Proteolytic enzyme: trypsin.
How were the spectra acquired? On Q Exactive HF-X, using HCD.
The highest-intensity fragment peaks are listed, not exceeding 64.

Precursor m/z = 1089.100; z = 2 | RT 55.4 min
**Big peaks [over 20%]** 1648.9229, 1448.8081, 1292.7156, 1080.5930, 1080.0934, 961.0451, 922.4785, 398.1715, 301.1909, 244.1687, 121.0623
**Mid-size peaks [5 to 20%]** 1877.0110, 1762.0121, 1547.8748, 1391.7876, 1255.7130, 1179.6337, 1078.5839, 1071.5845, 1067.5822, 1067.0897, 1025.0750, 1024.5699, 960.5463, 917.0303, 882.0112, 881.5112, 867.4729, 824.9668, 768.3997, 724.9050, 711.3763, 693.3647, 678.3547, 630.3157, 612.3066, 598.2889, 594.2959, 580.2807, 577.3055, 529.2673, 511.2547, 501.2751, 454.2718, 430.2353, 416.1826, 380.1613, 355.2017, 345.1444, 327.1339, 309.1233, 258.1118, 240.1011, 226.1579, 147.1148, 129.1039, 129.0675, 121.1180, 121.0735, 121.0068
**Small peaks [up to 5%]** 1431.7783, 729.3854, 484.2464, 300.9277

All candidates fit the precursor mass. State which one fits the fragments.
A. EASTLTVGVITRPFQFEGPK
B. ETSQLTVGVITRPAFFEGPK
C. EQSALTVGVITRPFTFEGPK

Answer: C
Series b and y, matched ions: 7 for A, 7 for B and 29 for C.

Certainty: 0.99
Fragment assignments:
- 1080.59: precursor-17^2
- 301.19: y3
- 1080.09: precursor-18^2
- 1448.81: y13
- 244.17: y2
- 398.17: b4-18
- 961.05: y18^2 13C
- 1648.92: y15
- 1292.72: y11
- 922.48: y8
- 416.18: b4
- 327.13: b3-18
- 612.31: b6-18
- 258.11: b2
- 1547.87: y14
- 240.10: b2-18
- 960.55: y18^2
- 1179.63: y10
- 430.24: y4
- 711.38: b7-18
- 1025.08: y19^2 13C
- 1255.71: b12
- 529.27: b5
- 824.97: y15^2
- 577.31: y5
- 882.01: y16^2 13C
- 1877.01: b17
- 1024.57: y19^2
- 630.32: b6
- 881.51: y16^2
- 501.28: a5
- 345.14: b3
- 511.25: b5-18
- 129.10: y1-18
- 147.11: y1
- 1078.58: y9
- 226.16: y2-18
- 678.35: y6
- 1391.79: y12
- 917.03: y17^2
- 1762.01: y16
- 867.47: b9-18
- 768.40: b8-18
- 724.91: y13^2
- 1431.78: y13-17
- 729.39: b7